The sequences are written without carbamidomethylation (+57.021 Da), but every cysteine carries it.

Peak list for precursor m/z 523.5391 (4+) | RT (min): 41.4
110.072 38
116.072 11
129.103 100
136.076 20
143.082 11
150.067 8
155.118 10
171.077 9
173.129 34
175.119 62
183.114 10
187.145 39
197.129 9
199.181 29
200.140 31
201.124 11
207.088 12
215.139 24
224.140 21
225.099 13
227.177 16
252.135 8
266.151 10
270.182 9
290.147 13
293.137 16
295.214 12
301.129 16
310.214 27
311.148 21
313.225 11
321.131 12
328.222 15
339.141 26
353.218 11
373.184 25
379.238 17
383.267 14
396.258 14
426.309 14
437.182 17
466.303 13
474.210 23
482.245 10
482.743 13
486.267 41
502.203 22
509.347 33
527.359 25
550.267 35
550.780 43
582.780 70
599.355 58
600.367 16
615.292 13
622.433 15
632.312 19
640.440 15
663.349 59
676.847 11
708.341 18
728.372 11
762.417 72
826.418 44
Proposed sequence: AKILTISTVGGSHYLLM[Oxidation]DR
Match confidence: 99%
Modifications: oxidation on M17
Formula: C92H155N25O28S
Share of listed intensity explained: 57%
Bonds covered: 14 of 18
Protein match: UDP-glucuronosyltransferase 3A2 (UGT3A2, Q3SY77)
Observed mass: 2090.127 Da
Interpreted peaks:
762.417: y6-CH4SO
582.780: y10++
175.119: y1
663.349: y5
599.355: y5-CH4SO
826.418: y6
550.780: y10-CH4SO++
486.267: y4-CH4SO
110.072: imm H
550.267: y4
509.347: b5-H2O
200.140: b2
310.214: int. ILT-H2O
339.141: int. GGSH
373.184: y3-CH4SO
527.359: b5
136.076: imm Y
632.312: y11++
437.182: y3
328.222: int. ILT
640.440: b6
622.433: b6-H2O
426.309: b4
290.147: y2
295.214: b3-H2O
313.225: b3
183.114: b2-NH3
482.245: y7++

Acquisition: The sample under study is from Homo sapiens. Fragmentation mode: HCD.